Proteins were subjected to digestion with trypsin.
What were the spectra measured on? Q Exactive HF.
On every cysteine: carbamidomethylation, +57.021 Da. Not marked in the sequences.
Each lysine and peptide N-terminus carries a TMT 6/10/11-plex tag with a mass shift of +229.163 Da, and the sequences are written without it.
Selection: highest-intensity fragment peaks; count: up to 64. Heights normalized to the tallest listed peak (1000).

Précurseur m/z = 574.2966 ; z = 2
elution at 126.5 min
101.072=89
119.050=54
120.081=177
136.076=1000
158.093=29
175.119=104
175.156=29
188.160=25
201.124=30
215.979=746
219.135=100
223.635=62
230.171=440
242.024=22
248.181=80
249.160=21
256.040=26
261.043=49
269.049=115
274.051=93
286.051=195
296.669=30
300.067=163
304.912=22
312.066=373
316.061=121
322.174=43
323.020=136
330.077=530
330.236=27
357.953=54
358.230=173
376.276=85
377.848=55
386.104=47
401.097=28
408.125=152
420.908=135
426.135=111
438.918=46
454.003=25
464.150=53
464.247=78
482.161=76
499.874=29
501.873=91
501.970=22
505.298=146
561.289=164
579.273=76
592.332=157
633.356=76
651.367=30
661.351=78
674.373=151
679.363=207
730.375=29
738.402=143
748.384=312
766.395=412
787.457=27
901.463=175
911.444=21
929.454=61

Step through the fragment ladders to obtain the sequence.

Precursor (2+) at m/z 574.2966: neutral mass 1146.579 Da.

b ions: N-terminus first, starting mass one proton (1.007):
b1 358.230: +357.223 = Q with the terminal +229.16
b2 505.298: +147.068 = F
b3 592.332: +87.034 = S
b4 679.363: +87.031 = S
b5 766.395: +87.032 = S
b6 929.454: +163.059 = Y
Last b ion to whole peptide (MH+, less water): 200.12 = possibly L/I + S, or T + V (order not shown)

What the steps support is QFSSSY<gap 200.12>; they leave the rest open.

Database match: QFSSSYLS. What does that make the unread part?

200.12: LS, 200.116 by calculation
The peptide's calculated mass is 1146.576 Da.

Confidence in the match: 98%
Peaks accounted for:
ion	m/z
immonium Q	101.072
immonium F	120.081
immonium Y	136.076
y2-H2O	201.124
y2	219.135
cleaved tag	230.171
a1	330.236
b1	358.230
b2	505.298
b3	592.332
a4	651.367
b4-H2O	661.351
b4	679.363
a5	738.402
b5-H2O	748.384
b5	766.395
a6	901.463
b6-H2O	911.444
b6	929.454